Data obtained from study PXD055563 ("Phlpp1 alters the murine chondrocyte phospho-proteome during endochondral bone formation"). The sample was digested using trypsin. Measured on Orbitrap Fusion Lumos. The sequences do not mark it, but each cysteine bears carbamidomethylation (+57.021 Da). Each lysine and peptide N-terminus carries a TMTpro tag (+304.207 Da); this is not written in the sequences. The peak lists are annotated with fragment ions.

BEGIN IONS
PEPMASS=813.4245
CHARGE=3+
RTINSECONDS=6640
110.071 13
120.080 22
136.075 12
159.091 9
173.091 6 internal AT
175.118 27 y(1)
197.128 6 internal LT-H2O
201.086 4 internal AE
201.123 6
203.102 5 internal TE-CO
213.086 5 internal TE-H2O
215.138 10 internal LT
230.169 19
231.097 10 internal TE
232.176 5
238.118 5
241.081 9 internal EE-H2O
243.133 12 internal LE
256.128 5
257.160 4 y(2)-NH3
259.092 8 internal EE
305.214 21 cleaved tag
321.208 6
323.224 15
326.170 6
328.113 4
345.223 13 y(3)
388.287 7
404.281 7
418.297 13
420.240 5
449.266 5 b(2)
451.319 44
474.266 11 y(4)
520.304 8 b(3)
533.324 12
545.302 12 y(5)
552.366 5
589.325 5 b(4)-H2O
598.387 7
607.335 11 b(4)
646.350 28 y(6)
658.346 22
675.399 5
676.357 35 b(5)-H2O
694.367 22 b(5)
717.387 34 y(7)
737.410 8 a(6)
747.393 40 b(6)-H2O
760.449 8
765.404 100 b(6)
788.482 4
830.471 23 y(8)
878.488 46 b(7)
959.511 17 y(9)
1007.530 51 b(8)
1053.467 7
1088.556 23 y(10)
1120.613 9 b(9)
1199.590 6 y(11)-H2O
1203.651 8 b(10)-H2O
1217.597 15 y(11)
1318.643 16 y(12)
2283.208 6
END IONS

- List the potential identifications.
  GSASSALELTEEELATAEAVR (99%)

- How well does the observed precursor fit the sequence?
  The m/z should be 813.4242 in theory, so the error is +0.3 ppm.

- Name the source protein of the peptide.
  Cytosolic 10-formyltetrahydrofolate dehydrogenase (Aldh1l1, Q8R0Y6), residues 308 to 328.

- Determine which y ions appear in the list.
  y1, y3, y4, y5, y6, y7, y8, y9, y10, y11 and y12.

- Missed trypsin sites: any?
  No site was missed.